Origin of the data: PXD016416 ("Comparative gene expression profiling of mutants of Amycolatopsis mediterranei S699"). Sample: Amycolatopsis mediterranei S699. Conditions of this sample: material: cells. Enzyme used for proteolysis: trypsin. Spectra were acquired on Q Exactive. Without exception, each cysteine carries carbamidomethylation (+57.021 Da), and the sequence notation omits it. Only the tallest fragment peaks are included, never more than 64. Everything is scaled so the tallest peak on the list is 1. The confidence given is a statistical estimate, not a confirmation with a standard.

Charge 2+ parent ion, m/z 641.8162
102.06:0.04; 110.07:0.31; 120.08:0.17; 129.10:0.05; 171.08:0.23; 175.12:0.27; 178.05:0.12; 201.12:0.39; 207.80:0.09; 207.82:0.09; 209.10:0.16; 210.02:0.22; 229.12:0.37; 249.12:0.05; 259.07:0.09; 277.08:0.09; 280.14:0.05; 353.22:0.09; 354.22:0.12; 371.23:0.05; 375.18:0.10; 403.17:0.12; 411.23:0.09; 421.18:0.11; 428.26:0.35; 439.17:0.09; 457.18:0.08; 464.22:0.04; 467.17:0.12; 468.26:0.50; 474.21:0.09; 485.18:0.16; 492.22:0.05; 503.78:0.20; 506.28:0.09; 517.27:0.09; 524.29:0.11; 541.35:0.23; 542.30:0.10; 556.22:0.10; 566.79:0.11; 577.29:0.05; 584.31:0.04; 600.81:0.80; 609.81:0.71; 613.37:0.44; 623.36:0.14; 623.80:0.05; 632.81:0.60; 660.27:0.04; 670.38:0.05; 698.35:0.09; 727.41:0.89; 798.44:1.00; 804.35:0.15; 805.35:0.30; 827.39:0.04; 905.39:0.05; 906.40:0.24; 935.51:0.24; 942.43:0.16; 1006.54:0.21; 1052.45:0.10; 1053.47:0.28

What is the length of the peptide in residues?
It contains 12 residues.

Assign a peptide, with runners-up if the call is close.
EM[Oxidation]AHAGELPGVR (confidence 99%)

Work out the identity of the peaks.
  798.44 y8
  727.41 y7
  609.81 prec-CH4SO^2
  632.81 prec-H2O^2
  468.26 y9^2
  428.26 y4
  110.07 immonium H
  175.12 y1
  935.51 y9
  541.35 y5
  1006.54 y10
  503.78 y10^2
  209.10 internal AH
  485.18 b4
  467.17 b4-H2O
  421.18 b4-CH4SO
  556.22 b5
  277.08 b2
  259.07 b2-H2O
  411.23 y4-NH3
  457.18 a4
  492.22 b5-CH4SO
  577.29 y11^2
  670.38 y6
  280.14 internal AHA
  102.06 a1

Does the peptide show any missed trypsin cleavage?
The peptide contains none.